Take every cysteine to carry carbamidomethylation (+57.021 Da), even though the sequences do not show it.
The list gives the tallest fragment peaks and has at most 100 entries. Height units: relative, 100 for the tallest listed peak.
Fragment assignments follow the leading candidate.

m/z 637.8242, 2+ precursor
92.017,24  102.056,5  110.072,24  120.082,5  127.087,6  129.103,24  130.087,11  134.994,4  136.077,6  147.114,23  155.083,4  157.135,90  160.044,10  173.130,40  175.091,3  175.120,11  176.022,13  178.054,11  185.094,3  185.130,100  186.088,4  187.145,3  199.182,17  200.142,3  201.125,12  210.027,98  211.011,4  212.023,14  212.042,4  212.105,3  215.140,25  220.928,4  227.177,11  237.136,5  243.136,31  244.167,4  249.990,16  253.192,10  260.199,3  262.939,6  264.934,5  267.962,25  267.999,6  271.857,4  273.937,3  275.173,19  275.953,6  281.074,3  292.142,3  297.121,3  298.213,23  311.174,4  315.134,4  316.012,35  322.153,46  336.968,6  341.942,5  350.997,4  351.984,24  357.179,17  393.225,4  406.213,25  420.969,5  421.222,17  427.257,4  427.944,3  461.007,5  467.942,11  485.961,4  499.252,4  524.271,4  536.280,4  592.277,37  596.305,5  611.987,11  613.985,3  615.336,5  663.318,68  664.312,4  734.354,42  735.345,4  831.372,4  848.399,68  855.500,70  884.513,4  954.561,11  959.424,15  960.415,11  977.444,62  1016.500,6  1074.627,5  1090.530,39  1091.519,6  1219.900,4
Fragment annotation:
102.056 → imm(E)
129.103 → y1-H2O+
130.087 → y1-NH3+
147.114 → y1+
157.135 → a2+
185.130 → b2+
186.088 → internal NA
199.182 → internal LL-CO
200.142 → y2-H2O+
201.125 → y2-NH3+
215.140 → internal LE-CO
227.177 → internal LL
243.136 → internal LE
275.173 → y3+
297.121 → internal ENA-H2O
298.213 → b3+
315.134 → internal ENA
357.179 → internal LEN
406.213 → y4+
427.257 → b4+
524.271 → b5-NH3+
592.277 → y6+
663.318 → y7+
734.354 → y8+
831.372 → y9-NH3+
848.399 → y9+
959.424 → y10-H2O+
960.415 → y10-NH3+
977.444 → y10+
1090.530 → y11+
Top hit: ALLENAAGEMGAK, confident, 99%
PTMs: none
Molecular formula: C53H91N15O19S
Theoretical neutral mass: 1273.6336 Da
Precursor mass error: +0.2 ppm
Bonds covered: 9 of 12
Stretches of unproven order: A1-L2, G8-E9, G11-A12

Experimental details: Peptides were produced with trypsin as the protease. Tandem mass spectra were obtained on Q Exactive.